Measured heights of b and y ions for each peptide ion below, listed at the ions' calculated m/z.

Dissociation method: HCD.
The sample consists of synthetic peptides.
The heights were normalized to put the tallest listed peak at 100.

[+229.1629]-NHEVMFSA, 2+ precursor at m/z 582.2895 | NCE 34
177.087 10 y2
324.155 2 y3
344.213 4 b1
355.195 100 b4 2+
420.715 19 b5 2+
481.272 13 b2
494.250 2 b6 2+
610.315 26 b3
709.383 21 b4
840.424 12 b5

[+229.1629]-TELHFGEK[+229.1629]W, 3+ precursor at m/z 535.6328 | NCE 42
205.097 3 y1
331.218 8 b1
355.705 8 b4 2+
457.750 3 b6 2+
460.260 100 b2
522.272 1 b7 2+
562.355 22 y2
573.345 91 b3
691.398 10 y3
710.403 14 b4
748.419 34 y4
895.488 20 y5
1032.546 1 y6
1043.536 1 b7

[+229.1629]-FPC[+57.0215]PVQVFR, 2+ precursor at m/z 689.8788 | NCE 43
175.119 82 y1
322.187 18 y2
373.221 2 y6 2+
377.239 100 b1
421.256 15 y3
474.291 8 b2
549.314 14 y4
634.322 84 b3
648.383 8 y5
731.375 5 b4
745.436 51 y6
830.443 21 b5
905.466 13 y7
958.502 15 b6
1002.519 95 y8

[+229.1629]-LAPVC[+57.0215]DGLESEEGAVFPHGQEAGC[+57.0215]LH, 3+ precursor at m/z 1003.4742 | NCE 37
156.077 100 y1
269.161 19 y2
343.254 39 b1
414.291 80 b2
429.191 7 y3
486.213 14 y4
504.719 24 y9 2+
511.344 8 b3
553.246 14 y10 2+
557.250 13 y5
610.413 65 b4
686.293 7 y6
770.443 19 b5
871.373 45 y8
885.470 47 b6
942.492 75 b7
1008.432 17 y9
1055.576 34 b8
1105.484 32 y10
1184.618 29 b9
1252.553 7 y11
1271.650 6 b10

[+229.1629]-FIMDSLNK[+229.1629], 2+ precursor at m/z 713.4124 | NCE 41
376.276 58 y1
377.239 100 b1
490.323 77 b2
603.403 10 y3
621.363 16 b3
690.435 41 y4
736.390 66 b4
805.462 16 y5
823.422 25 b5
936.506 23 b6
1049.586 12 y7
1050.549 10 b7

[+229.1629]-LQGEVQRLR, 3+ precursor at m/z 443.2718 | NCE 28
175.119 33 y1
286.685 4 y4 2+
288.203 8 y2
336.219 100 y5 2+
343.254 13 b1
471.313 16 b2
493.281 13 y8 2+
520.806 40 b7 2+
528.334 23 b3
572.363 4 y4
577.348 25 b8 2+
657.377 58 b4
671.431 2 y5
756.445 5 b5

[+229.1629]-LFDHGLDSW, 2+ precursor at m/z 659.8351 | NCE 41
205.097 6 y1
292.129 3 y2
343.254 10 b1
371.708 33 b4 2+
400.219 22 b5 2+
490.323 8 b2
514.274 5 b7 2+
605.350 100 b3
742.409 4 b4
799.430 6 b5
1027.541 1 b7

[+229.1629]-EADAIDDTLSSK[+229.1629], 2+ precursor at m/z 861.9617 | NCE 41
359.213 41 b1
376.276 23 y1
430.250 16 b2
463.308 20 y2
545.277 100 b3
550.340 27 y3
616.314 39 b4
663.424 10 y4
729.398 12 b5
764.472 17 y5
844.425 22 b6
879.498 10 y6
959.452 31 b7
994.525 8 y7
1060.500 8 b8
1107.609 3 y8
1173.584 3 b9
1178.647 6 y9
1260.616 2 b10
1293.674 1 y10
1347.648 1 b11
1364.711 2 y11

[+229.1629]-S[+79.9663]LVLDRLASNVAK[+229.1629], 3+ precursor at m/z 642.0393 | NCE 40
376.276 100 y1
397.169 15 b1
447.313 59 y2
497.270 11 b6 2+
544.343 71 y8 2+
546.381 24 y3
553.812 4 b7 2+
601.856 14 y9 2+
658.398 20 y10 2+
660.424 20 y4
707.933 14 y11 2+
722.405 6 b4
747.456 18 y5
764.475 24 y12 2+
818.493 21 y6
931.577 11 y7

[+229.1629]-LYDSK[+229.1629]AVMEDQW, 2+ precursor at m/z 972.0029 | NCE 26
333.156 3 y2
343.254 12 b1
448.183 1 y3
506.318 4 b2
568.839 6 b6 2+
618.374 19 b7 2+
621.345 38 b3
683.894 13 b8 2+
708.266 3 y5
748.415 21 b9 2+
805.929 100 b10 2+
869.958 47 b11 2+
1065.635 2 b5
1136.672 1 b6
1235.740 2 b7
1322.661 5 y9

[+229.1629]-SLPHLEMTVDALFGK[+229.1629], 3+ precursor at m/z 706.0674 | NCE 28
332.703 11 b4 2+
376.276 10 y1
389.245 7 b5 2+
430.286 3 b2
433.297 56 y2
453.766 31 b6 2+
519.286 21 b7 2+
569.810 26 b8 2+
580.366 70 y3
605.839 2 y9 2+
619.344 9 b9 2+
664.398 6 b4
676.858 66 b10 2+
693.450 25 y4
712.376 100 b11 2+
764.487 14 y5
768.918 35 b12 2+
777.482 2 b5
842.453 9 b13 2+
843.958 1 y13 2+
870.963 3 b14 2+
879.514 23 y6
906.525 2 b6
978.582 6 y7
1079.630 5 y8
1210.670 2 y9
1339.713 2 y10

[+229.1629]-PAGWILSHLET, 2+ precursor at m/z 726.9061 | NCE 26
362.192 2 y3
499.251 8 y4
546.314 46 b8 2+
586.283 7 y5
602.856 55 b9 2+
641.361 5 b4
667.377 100 b10 2+
699.367 3 y6
754.445 11 b5
867.529 17 b6
954.561 27 b7
1091.620 6 b8
1204.704 1 b9

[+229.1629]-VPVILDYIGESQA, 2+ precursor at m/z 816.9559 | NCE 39
218.114 11 y2
305.146 10 y3
329.239 82 b1
426.291 6 b2
525.360 53 b3
638.444 60 b4
751.528 15 b5
866.555 100 b6
1029.618 29 b7
1142.702 5 b8
1199.724 3 b9
1328.766 1 b10

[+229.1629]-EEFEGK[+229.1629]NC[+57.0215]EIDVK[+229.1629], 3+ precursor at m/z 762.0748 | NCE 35
359.213 17 b1
376.276 33 y1
475.344 92 y2
488.255 25 b2
589.827 17 b6 2+
590.371 25 y3
635.324 17 b3
646.848 17 b7 2+
703.455 17 y4
726.863 8 b8 2+
760.929 33 y9 2+
764.366 25 b4
791.385 42 b9 2+
825.450 8 y10 2+
832.498 8 y5
847.927 17 b10 2+
898.984 25 y11 2+
905.440 100 b11 2+
954.974 17 b12 2+
963.506 17 y12 2+
992.528 8 y6
1106.571 8 y7